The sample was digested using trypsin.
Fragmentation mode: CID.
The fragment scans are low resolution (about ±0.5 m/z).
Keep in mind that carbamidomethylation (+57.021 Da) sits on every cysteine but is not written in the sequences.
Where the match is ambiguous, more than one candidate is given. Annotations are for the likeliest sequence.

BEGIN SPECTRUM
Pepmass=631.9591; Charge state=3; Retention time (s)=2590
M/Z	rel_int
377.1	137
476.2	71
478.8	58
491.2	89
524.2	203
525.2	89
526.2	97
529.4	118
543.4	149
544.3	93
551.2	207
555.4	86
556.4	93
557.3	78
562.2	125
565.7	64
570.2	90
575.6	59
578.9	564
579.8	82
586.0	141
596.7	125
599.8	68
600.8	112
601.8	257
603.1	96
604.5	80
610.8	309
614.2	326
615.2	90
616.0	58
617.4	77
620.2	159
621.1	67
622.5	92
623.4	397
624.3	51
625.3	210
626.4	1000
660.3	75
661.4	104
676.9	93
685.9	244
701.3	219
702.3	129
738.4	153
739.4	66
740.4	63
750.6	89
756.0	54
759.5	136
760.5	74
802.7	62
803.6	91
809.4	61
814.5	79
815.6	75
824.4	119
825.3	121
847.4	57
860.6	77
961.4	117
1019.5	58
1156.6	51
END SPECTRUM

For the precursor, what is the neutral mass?
Taking the proton mass 1.00728 off the m/z and then multiplying by 3 gives 1892.855 Da.

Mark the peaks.
y3 at 377.1 | y4 at 524.2 | y5 at 625.3 | y6 at 738.4 | y14 2+ at 824.4 | b8 2+ at 478.8 | b9 2+ at 543.4 | b10 at 1156.6 | b10 2+ at 578.9 | b12 2+ at 685.9 | b13 2+ at 759.5 | b15 2+ at 860.6 | b12-H2O 2+ at 676.9 | y4 isotope at 525.2 | y6 isotope at 739.4

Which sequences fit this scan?
VFVTHDQEEALTM[Oxidation]SDR
Certainty: 0.99

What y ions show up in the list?
y3, y4, y5, y6 and y14.